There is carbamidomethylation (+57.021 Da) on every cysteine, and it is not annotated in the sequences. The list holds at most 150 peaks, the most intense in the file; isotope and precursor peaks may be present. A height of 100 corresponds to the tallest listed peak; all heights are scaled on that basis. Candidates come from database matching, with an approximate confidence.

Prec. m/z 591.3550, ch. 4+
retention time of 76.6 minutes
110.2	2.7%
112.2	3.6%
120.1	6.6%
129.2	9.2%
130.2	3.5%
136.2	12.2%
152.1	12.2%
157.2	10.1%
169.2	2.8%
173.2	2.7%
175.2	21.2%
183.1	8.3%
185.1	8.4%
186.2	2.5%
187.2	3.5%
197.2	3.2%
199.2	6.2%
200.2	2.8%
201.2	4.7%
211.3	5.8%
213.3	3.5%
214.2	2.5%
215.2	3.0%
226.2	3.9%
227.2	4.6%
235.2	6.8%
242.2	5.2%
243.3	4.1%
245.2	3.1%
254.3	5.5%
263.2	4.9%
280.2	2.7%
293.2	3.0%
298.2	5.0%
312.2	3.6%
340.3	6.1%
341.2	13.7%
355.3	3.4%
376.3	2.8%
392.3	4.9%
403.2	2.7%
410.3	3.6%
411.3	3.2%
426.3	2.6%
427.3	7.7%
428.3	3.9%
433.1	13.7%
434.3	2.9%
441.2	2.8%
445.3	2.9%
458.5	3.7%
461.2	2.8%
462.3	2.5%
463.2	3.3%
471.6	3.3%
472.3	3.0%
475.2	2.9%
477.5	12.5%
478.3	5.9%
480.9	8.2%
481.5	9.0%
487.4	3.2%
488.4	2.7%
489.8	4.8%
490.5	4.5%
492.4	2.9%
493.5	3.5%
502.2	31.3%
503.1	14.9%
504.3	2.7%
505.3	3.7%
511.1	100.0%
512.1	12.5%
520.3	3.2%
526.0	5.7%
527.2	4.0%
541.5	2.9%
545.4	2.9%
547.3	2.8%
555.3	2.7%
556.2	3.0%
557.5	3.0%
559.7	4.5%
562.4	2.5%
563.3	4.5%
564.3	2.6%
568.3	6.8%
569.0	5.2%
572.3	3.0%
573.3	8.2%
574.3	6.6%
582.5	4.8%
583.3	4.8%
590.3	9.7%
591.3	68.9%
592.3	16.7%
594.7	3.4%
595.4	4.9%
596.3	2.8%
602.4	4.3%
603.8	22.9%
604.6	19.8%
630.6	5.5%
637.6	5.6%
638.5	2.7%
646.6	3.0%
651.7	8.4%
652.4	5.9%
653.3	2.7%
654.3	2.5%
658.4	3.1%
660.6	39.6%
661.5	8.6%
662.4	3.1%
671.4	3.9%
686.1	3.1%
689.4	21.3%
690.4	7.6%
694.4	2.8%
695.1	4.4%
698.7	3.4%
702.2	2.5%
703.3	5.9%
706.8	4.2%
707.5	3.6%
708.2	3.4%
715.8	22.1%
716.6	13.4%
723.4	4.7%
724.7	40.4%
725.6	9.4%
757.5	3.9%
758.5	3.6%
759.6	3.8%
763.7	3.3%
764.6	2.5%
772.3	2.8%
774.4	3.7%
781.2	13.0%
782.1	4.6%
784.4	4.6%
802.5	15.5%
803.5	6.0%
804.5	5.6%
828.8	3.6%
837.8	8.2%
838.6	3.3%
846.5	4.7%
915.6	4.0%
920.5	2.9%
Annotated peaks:
- y1, 175.2
- y8²⁺, 511.1
- y10²⁺, 603.8
- y11²⁺, 660.6
- y12²⁺, 724.7
- y13²⁺, 781.2
- y14²⁺, 837.8
- b2, 185.1
- b3, 298.2
- b6, 689.4
- b7, 802.5
- b8, 915.6
- y11-H2O²⁺, 651.7
- a2 or y1-H2O, 157.2
- imm(Y), 136.2
- b6 13C, 690.4
- b7 13C, 803.5
Ranking:
#1 SPIEYVLIQLADPLLRPIRR (near certain, 99%)
Modifications: none
Monoisotopic mass: 2361.3896 Da
Matched intensity: 31%
Backbone bonds with an ion: 9 of 19

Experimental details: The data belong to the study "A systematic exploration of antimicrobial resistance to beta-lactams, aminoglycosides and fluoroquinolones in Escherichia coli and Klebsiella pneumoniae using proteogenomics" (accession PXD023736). The specimen is from Escherichia coli. Overnight Mueller-Hinton II broth cultures pelleted; lysis in deoxycholate buffer with heat and sonication, reduction, alkylation, acetone precipitation, trypsin digestion; nano-LC C18 90-min gradient, Orbitrap Fusion Lumos DDA, HCD with ion trap MS/MS. Experimental condition: material: cell pellet; medium: Mueller-Hinton II broth; time: overnight culture. Protease used: trypsin. Fragmentation was carried out by HCD, with Orbitrap Fusion Lumos as the instrument. MS2 resolution: low (0.5 m/z tolerance).